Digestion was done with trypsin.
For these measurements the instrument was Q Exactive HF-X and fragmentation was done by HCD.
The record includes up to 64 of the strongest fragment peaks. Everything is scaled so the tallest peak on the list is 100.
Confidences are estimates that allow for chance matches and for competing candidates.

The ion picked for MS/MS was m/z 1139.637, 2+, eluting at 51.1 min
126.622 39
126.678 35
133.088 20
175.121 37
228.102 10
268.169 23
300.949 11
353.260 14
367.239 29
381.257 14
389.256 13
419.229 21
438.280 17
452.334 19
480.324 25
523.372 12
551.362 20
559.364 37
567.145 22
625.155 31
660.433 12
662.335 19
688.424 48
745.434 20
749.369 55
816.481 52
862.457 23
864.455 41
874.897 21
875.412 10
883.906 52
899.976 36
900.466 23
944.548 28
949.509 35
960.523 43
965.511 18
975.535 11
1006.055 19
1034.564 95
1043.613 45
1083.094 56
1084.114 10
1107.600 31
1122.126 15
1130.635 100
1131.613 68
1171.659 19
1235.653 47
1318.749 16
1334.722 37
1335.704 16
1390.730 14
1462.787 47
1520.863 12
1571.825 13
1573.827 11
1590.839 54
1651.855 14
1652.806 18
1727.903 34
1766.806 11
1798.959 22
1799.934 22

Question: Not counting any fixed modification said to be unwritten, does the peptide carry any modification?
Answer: No reportable modification.

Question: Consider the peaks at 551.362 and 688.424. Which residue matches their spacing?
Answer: The distance between the peaks is 137.062, which fits the residue mass of histidine (H), 137.059.

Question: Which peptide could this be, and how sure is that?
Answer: LPGLVAHQQVQFGSAGEGLTIR
How sure: 0.99

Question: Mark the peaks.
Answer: y1 (175.121), b3 (268.169), a4 (353.260), internal-PGLV (367.239), b4 (381.257), y3 (389.256), internal-PGLVA (438.280), b5 (480.324), b6 (551.362), y5 (559.364), b7 (688.424), y7 (745.434), b8 (816.481), y16 2+ (864.455), y17 2+ (899.976), b9 (944.548), y18 2+ (949.509), y10 (960.523), y19 2+ (1006.055), y20 2+ (1034.564), b10 (1043.613), y21 2+ (1083.094), y11 (1107.600), precursor-H2O 2+ (1130.635), y12 (1235.653), b12 (1318.749), y13 (1334.722), b14 (1462.787), b16-NH3 (1573.827), y16 (1727.903), y17 (1798.959)

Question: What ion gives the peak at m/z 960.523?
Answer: m/z 960.523 is labelled y10, which refers to the last 10 residues (GSAGEGLTIR), charge 1+.

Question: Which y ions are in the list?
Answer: y1, y3, y5, y7, y10, y11, y12, y13, y16, y17, y18, y19, y20 and y21.

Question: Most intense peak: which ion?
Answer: The peak at m/z 1130.635 is the ion precursor-H2O 2+, which here means the whole peptide after loss of water.